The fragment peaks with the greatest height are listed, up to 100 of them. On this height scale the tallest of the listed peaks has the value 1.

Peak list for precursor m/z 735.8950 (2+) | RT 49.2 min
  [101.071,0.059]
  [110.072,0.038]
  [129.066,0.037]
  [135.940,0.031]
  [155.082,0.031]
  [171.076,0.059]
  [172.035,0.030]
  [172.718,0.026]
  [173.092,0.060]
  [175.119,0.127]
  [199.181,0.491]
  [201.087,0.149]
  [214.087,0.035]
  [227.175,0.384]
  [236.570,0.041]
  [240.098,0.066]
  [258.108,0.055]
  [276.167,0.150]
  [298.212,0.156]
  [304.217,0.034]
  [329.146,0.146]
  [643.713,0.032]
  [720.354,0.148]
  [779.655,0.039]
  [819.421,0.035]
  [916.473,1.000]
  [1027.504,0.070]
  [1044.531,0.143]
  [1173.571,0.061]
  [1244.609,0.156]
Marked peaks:
  175.119 y(1)
  276.167 y(2)
  720.354 y(6)
  819.421 y(7)
  916.473 y(8)
  1044.531 y(9)
  1173.571 y(10)
  1244.609 y(11)
  227.175 b(2)
  298.212 b(3)
  1027.504 y(9)-NH3
  199.181 a(2)
  173.092 internal-AE-CO
  201.087 internal-AE
  240.098 internal-EQ-H2O
  258.108 internal-EQ
  329.146 internal-AEQ
  101.071 Imm-Q
Candidate: LIAEQPVSEVETR
Confidence in the match: 0.99
Other possibilities: n/a
Chemical formula: C63H107N17O23; Calculated mass: 1469.7726 Da; Protein's organism: Homo sapiens; Observed mass: 1469.775 Da

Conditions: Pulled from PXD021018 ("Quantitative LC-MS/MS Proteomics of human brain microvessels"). Taxon: Homo sapiens. Sample details: material: brain microvessels; extract: tryptic peptides (FASP). The digesting enzyme was trypsin. Fragmentation: HCD; instrument: Q Exactive HF.